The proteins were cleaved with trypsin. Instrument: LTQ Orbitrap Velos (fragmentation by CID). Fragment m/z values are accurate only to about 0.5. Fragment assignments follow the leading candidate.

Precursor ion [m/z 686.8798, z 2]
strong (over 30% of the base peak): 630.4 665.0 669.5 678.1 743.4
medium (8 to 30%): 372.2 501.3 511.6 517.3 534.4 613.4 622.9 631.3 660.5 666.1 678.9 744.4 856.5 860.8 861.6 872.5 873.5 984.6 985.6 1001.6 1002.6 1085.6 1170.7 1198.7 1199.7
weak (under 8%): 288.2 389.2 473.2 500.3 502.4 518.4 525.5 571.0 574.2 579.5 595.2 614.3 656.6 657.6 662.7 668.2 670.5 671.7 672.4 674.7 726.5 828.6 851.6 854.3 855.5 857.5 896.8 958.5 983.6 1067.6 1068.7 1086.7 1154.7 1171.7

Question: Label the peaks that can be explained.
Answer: 288.2 [y2]; 389.2 [y3]; 517.3 [y4]; 872.5 [y7]; 1001.6 [y8]; 579.5 [y9++]; 622.9 [y10++]; 372.2 [b4]; 501.3 [b5]; 856.5 [b8]; 984.6 [b9]; 1085.6 [b10]; 1198.7 [b11]; 500.3 [y4-NH3]; 613.4 [y5-NH3]; 983.6 [y8-H2O]; 1067.6 [b10-H2O]; 828.6 [a8]; 1170.7 [a11]; 630.4 [b6 or y5]; 743.4 [y6 or b7]; 678.1 [parent-H2O++]; 518.4 [y4 M+1]; 857.5 [b8 M+1]; 873.5 [y7 M+1]; 985.6 [b9 M+1]; 1002.6 [y8 M+1]; 1086.7 [b10 M+1]; 1199.7 [b11 M+1]

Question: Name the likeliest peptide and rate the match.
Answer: GASREEIIQTIR - 0.99

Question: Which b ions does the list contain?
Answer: b4, b5, b8, b9, b10 and b11.

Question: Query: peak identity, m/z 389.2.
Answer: Ion y3 is the peak at m/z 389.2: the last 3 residues (TIR), charge 1+.